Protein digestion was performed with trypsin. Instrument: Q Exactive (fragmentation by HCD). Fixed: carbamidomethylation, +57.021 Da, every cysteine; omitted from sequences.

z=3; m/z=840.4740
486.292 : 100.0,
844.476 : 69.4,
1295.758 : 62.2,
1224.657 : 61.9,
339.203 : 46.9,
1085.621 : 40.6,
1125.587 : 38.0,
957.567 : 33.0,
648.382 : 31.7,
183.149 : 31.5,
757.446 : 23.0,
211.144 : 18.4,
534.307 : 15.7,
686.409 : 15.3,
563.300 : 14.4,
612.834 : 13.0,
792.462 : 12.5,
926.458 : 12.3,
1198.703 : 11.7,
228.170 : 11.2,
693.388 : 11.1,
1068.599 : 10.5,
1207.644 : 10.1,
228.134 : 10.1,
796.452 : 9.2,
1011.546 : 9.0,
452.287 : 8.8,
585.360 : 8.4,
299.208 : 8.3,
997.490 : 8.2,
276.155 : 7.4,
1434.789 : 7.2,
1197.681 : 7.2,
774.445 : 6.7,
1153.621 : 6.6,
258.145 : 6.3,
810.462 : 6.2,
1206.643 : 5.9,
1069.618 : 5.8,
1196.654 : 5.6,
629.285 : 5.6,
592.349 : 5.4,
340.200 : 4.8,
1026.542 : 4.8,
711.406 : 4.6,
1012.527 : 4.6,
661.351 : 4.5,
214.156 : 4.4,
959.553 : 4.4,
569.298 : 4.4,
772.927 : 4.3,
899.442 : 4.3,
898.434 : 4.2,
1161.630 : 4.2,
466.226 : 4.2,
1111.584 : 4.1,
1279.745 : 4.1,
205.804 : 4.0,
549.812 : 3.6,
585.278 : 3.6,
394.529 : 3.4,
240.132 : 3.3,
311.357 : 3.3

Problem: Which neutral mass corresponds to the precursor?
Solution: 2518.400 Da [(m/z − 1.00728) × 3].

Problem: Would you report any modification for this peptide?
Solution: Modifications to report: none.

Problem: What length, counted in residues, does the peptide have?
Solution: Residue count: 25.

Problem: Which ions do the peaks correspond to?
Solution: 486.292: y4, 844.476: y8, 1295.758: y12, 1224.657: b13, 339.203: internal PIQ, 1085.621: y10, 1125.587: b12, 957.567: y9, 648.382: y12(2+), 757.446: y7, 211.144: b2-17, 534.307: y10-18(2+), 686.409: y6, 563.300: b12(2+), 612.834: b13(2+), 1198.703: y11, 228.170: b2, 1068.599: y10-17, 1207.644: b13-17, 796.452: b8, 1011.546: b11, 452.287: internal PIQI, 585.360: y5, 299.208: b3, 276.155: y2, 1434.789: b15, 258.145: y2-18, 810.462: y16-17(2+), 1206.643: b13-18, 661.351: b14(2+), 772.927: b16-18(2+)

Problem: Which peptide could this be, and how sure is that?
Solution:
* VKAPSIAESGANVPIQISATVPIEK, 99%